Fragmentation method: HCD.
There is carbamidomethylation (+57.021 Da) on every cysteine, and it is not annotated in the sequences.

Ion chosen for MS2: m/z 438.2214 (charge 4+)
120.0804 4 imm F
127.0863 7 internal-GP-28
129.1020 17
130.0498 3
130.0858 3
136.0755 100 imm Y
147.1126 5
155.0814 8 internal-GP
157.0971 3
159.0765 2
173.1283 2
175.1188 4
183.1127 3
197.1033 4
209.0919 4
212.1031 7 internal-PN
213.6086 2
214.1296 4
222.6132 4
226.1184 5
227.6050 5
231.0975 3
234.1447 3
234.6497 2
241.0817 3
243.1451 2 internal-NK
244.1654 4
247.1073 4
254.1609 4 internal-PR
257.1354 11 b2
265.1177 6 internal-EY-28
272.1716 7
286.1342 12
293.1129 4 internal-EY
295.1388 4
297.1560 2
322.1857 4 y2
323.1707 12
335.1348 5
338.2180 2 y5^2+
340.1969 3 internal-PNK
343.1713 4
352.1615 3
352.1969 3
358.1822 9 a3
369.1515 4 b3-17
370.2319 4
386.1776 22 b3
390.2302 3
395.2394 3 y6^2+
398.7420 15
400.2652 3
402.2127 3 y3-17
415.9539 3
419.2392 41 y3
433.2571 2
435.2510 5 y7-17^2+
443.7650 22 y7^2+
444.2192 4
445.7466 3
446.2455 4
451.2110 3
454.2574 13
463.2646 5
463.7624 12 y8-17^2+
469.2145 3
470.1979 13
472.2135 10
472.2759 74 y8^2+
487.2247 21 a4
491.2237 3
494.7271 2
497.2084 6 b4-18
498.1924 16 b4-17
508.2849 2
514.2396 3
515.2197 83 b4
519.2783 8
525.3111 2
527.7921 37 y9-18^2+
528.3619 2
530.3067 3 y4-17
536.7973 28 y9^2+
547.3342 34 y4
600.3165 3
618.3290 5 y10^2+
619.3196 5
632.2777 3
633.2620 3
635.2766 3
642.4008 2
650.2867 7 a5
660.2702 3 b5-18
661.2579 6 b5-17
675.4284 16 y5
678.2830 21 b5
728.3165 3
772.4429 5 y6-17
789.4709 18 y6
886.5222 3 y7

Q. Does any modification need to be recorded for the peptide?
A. Yes. To report: carbamylation on the N-terminus.

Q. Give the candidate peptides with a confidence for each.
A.
1. [Carbamyl]-GREEYEGPNKKPRF: 99%

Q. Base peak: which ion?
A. m/z 136.0755, ion imm Y, the immonium ion of tyrosine.